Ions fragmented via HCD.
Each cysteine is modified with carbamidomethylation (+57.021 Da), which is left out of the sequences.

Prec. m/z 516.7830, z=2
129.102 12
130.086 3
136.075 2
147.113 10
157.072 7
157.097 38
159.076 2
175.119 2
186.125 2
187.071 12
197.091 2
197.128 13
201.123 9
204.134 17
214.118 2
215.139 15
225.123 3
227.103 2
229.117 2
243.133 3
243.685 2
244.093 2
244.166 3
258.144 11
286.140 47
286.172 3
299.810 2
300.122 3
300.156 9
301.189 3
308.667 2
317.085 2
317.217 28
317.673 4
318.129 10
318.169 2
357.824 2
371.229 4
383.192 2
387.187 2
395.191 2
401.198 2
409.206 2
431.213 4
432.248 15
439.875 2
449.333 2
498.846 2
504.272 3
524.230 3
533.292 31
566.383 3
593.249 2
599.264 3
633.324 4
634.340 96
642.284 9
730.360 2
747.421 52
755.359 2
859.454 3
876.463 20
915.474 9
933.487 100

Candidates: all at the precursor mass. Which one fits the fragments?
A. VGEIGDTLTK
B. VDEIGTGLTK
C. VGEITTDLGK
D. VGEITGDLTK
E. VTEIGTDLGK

VGEITTDLGK, listed as C. Match counts for b and y ions: 8 for A, 2 for B, 12 for C, 9 for D and 7 for E.

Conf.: 0.99
Peak labels: 147.113: y1, 204.134: y2, 317.217: y3, 432.248: y4, 533.292: y5, 634.340: y6, 317.673: y6^2+, 747.421: y7, 876.463: y8, 933.487: y9, 157.097: b2, 286.140: b3, 130.086: y1-NH3, 186.125: y2-H2O, 308.667: y6-H2O^2+, 915.474: y9-H2O, 129.102: a2, 258.144: a3, 159.076: internal GE-CO, 187.071: internal GE, 197.128: internal IT-H2O, 201.123: internal DL-CO, 215.139: internal IT, 225.123: internal EI-H2O, 229.117: internal DL, 243.133: internal EI, 300.156: internal GEI, 318.129: internal TTD, 387.187: internal TDLG, 431.213: internal ITTD